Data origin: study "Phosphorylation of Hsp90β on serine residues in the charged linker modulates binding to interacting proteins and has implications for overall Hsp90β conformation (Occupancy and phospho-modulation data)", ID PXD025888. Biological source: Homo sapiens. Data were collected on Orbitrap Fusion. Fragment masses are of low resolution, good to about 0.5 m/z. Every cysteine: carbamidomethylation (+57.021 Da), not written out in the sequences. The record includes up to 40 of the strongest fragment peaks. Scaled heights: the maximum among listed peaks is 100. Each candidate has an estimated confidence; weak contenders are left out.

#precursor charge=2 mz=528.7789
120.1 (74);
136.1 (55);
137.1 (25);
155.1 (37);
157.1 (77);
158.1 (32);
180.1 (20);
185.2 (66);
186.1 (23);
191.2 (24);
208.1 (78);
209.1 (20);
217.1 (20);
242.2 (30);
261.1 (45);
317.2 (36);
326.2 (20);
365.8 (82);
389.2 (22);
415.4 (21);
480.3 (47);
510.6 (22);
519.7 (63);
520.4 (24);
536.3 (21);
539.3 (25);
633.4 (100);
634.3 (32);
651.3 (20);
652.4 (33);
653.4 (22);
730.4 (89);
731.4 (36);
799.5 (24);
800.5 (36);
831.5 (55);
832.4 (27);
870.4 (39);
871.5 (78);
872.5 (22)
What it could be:
- QPTPPFFGR(+10) (confident)
Mods: a heavy SILAC label on R9; Precursor error: +0.4 ppm; Cleavages seen: 7 of 8; Protein: RNA-binding protein 14 (RBM14, Q96PK6); Protein positions: 204-212; Protein's organism: Homo sapiens; Observed mass: 1055.543 Da
Fragment assignments: 120.1 F immonium, 185.2 y1, 208.1 b2-H2O, 242.2 y2, 317.2 y5++, 365.8 y6++, 389.2 y3, 519.7 parent-H2O++, 536.3 y4, 633.4 y5, 634.3 y5 isotope, 651.3 b6-NH3, 730.4 y6, 731.4 y6 isotope, 831.5 y7, 832.4 y7 isotope, 872.5 b8